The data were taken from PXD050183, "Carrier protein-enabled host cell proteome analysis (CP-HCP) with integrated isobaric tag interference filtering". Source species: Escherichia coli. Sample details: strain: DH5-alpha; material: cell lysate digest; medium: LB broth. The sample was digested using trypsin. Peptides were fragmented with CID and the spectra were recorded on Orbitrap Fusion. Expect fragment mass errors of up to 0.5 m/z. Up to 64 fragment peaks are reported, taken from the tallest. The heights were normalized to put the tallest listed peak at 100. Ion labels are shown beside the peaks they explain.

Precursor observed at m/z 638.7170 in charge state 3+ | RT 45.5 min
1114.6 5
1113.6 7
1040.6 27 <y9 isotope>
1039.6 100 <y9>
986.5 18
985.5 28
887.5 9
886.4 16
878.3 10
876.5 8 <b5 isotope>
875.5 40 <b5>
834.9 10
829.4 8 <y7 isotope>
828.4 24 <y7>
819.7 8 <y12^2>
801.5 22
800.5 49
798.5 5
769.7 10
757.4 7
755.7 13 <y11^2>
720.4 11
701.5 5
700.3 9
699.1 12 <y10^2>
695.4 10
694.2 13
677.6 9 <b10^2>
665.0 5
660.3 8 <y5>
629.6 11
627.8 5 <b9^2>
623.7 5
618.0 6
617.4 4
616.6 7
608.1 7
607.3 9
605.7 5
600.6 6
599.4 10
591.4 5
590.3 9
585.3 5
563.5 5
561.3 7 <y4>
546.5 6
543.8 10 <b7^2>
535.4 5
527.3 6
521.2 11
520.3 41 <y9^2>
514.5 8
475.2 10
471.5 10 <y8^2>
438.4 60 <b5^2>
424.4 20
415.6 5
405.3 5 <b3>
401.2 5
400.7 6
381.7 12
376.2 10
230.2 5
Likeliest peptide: IYQLK(+229.16)PNPAVLIC(+57.02)R (confidence 99%)
Modifications: a TMT 6/10/11-plex tag on K5 and carbamidomethylation on C13
Formula: C85[13C]4H149N22[15N]O21S
Calculated monoisotopic mass: 1913.1124 Da
Precursor mass error: +8.8 ppm
Share of listed intensity explained: 46%
Protein match: Malate synthase A (aceB, P08997)
Location: 153-166
Order taken from the database: I1-Y2, P8-A9, L11-R14